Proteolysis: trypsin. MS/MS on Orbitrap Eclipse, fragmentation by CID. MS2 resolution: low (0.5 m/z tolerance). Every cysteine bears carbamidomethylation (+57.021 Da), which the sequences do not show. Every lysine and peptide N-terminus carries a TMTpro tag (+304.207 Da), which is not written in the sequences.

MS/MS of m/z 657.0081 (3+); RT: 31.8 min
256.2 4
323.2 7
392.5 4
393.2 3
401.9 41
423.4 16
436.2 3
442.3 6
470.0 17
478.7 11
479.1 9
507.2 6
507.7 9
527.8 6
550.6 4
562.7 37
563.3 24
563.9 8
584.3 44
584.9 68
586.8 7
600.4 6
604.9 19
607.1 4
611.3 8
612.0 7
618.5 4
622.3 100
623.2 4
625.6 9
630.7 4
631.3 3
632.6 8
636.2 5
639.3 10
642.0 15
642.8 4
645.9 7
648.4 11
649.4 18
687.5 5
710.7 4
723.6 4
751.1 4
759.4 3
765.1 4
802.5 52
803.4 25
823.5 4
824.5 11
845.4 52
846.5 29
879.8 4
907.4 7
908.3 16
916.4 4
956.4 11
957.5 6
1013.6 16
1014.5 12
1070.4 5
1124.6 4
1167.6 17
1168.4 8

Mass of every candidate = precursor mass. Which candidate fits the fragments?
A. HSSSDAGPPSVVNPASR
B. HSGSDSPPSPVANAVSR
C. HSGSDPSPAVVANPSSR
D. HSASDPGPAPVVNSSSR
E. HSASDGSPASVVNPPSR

D, which is HSASDPGPAPVVNSSSR. Tally of matched b and y ions: 1 for A, 3 for B, 4 for C, 23 for D and 8 for E.

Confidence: confident
Peak assignments:
mz,ion
401.9,b5++
423.4,y8++
436.2,y4
442.3,b1
478.7,b7++
507.7,y10++
562.7,b9++
584.3,y12++
600.4,b3
611.3,b10++
631.3,y6-H2O
642.0,y13++
649.4,y6
687.5,b4
710.7,b12++
802.5,b5
803.4,b5 13C
845.4,y8
846.5,y8 13C
916.4,y9
956.4,b7
957.5,b7 13C
1013.6,y10
1014.5,y10 13C
1070.4,y11
1124.6,b9
1167.6,y12
1168.4,y12 13C